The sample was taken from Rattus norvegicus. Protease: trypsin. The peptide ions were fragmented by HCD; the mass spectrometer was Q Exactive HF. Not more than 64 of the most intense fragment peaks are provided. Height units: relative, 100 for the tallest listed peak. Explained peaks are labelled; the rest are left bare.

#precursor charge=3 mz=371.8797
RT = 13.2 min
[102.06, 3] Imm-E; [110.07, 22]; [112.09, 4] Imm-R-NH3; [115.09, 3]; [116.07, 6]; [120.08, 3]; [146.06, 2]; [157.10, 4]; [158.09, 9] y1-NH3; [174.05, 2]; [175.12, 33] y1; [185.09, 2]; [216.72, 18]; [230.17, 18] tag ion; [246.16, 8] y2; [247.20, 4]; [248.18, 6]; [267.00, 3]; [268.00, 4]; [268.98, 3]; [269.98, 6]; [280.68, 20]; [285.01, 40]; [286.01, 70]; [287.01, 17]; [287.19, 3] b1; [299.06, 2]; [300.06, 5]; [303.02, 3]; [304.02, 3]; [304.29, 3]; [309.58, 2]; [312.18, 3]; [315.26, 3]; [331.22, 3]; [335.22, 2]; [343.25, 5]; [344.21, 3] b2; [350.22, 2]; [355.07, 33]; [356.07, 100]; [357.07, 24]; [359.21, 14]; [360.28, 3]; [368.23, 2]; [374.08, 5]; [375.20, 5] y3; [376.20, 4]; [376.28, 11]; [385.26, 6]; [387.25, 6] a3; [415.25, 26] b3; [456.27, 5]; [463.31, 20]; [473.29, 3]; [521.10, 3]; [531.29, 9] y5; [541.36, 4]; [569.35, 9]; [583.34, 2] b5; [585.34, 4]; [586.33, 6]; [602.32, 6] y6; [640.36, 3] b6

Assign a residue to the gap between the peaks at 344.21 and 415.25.
With a residue mass of 71.04, alanine (A) matches the gap of 71.04.

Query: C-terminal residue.
Arginine, R.

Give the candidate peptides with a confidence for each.
(tmt)-GGAPAGVEAR - secure, 99%

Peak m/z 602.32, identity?
m/z 602.32, ion y6, the last 6 residues (AGVEAR), charge 1+.

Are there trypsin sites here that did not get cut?
No.

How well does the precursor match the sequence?
The calculated value is m/z 371.8786, and the resulting error is +2.8 ppm.

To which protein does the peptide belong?
Mitochondrial carrier homolog 1 (Mtch1, B0BN30), residues 30 to 39.